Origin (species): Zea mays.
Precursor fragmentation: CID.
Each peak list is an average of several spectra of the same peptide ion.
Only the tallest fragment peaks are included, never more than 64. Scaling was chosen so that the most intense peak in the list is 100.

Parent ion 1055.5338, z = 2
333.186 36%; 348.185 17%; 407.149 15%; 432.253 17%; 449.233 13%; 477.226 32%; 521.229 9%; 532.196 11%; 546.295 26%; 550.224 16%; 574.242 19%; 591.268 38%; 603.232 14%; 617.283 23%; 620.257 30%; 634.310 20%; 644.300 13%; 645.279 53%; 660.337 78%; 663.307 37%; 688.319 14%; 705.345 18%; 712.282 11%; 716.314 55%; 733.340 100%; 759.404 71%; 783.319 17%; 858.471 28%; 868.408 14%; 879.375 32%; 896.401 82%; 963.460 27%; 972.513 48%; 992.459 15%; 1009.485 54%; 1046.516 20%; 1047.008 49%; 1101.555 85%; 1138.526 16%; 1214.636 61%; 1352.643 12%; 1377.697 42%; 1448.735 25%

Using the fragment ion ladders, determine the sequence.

The precursor m/z of 1055.5338 at charge 2+ translates to a neutral mass of 2109.053 Da.

From a start of water plus a proton (19.018), the y ions read from the C-terminal end:
y2 333.186: +314.168 = a mass that would fit K + W
y3 432.253: +99.067 = V
y4 546.295: +114.042 = N
y5 660.337: +114.042 = N
y6 759.404: +99.067 = V
y7 858.471: +99.067 = V
y8 972.513: +114.042 = N
y9 1101.555: +129.042 = E
y10 1214.636: +113.081 = L/I
y11 1377.697: +163.061 = Y
y12 1448.735: +71.038 = A
From the last y ion up to MH+: 661.33 = an unresolved gap

b series from the N-terminal end, starting value H+ (1.007):
b? 348.185: +347.178 = an unresolved gap
b? 477.226: +129.041 = E
b? 591.268: +114.042 = N
b? 733.340: +142.072 = perhaps A + A
b? 896.401: +163.061 = Y
b? 1009.485: +113.084 = L/I
b? 1138.526: +129.041 = E

Joining the ladders at b 591.268 and y 1448.735: 71.06 = A

From these steps alone: (347.178 Da)ENAAYLENVVNNV(314.168 Da). L stands for leucine or isoleucine, which have the same mass.

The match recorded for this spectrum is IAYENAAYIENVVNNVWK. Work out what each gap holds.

Gap 347.178 -> IAY (347.185)
Gap 314.168 -> WK (314.174)
The whole peptide comes to 2109.053 Da, against 2109.053 measured.

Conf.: high, 99%
Marked peaks: [(333.186, "y2"), (348.185, "b3"), (407.149, "int YEN"), (432.253, "y3"), (449.233, "a4"), (477.226, "b4"), (546.295, "y4"), (574.242, "b5-NH3"), (591.268, "b5"), (644.300, "b6-H2O"), (645.279, "b6-NH3"), (660.337, "y5"), (705.345, "a7"), (716.314, "b7-NH3"), (733.340, "b7"), (759.404, "y6"), (858.471, "y7"), (868.408, "a8"), (879.375, "b8-NH3"), (896.401, "b8"), (963.460, "y16^2+"), (972.513, "y8"), (992.459, "b9-NH3"), (1009.485, "b9"), (1046.516, "precursor-H2O^2+"), (1047.008, "precursor-NH3^2+"), (1101.555, "y9"), (1138.526, "b10"), (1214.636, "y10"), (1377.697, "y11"), (1448.735, "y12")]